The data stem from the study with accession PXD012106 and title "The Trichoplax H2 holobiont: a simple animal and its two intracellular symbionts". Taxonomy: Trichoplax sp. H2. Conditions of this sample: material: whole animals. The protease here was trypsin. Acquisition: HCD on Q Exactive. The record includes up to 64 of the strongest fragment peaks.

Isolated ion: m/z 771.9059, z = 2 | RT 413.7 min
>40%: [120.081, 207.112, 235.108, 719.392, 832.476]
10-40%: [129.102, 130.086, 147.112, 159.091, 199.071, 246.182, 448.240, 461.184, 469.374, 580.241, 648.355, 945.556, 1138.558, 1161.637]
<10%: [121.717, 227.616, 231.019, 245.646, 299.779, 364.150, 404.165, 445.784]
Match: SFFSEIIASISDVK
Match probability: 99%
Mods: none; Chemical formula: C71H111N15O23; Cleavages seen: 9 of 13; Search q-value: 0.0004; Residues whose order the peaks leave open: S1-F2, S4-E5, S9-I10, S11-D12
Interpreted peaks:
120.081,F immonium
129.102,y1-18
130.086,y1-17
147.112,y1
207.112,a2
235.108,b2
246.182,y2
364.150,internal FSE
448.240,y4
580.241,b5-18
648.355,y6
719.392,y7
832.476,y8
945.556,y9
1161.637,y11